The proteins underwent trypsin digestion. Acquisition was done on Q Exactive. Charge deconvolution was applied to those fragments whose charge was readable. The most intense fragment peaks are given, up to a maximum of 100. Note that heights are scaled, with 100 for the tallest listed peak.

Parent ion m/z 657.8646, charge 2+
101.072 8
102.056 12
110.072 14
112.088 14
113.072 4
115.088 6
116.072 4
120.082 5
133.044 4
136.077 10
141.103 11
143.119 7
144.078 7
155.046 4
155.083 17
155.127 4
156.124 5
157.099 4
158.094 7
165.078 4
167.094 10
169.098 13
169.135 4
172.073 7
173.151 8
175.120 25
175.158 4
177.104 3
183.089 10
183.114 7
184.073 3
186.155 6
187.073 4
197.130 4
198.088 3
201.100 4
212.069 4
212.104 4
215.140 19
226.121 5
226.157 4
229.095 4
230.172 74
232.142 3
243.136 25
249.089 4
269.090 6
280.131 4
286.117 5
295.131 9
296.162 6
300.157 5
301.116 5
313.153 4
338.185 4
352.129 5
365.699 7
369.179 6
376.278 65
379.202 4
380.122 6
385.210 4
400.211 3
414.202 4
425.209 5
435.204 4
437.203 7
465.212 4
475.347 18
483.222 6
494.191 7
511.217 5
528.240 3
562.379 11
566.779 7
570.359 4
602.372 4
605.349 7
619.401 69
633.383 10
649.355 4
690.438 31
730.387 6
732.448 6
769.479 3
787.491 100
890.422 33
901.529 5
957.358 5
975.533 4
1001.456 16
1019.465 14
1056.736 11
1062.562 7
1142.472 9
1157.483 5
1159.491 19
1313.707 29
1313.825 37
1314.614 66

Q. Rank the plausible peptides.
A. LEGNNPAGSVK(tmt) (high, 99%)

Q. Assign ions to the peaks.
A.
102.056 Imm-E
215.140 a2
226.121 internal PAG
230.172 cleaved tag
243.136 b2
286.117 internal GNN
300.157 b3
301.116 internal EGN
313.153 internal PAGS
376.278 y1
414.202 b4
475.347 y2
511.217 b5-NH3
528.240 b5
562.379 y3
602.372 y4-NH3
619.401 y4
649.355 prec-NH3²⁺
690.438 y5
769.479 y6-H2O
787.491 y6
901.529 y7

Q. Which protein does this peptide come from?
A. Cysteine synthase (cysK1, Q0KDG7), residues 37 to 47.

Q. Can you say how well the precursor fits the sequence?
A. With a calculated m/z of 657.8644, the error comes to +0.3 ppm.

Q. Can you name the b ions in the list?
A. b2, b3, b4 and b5.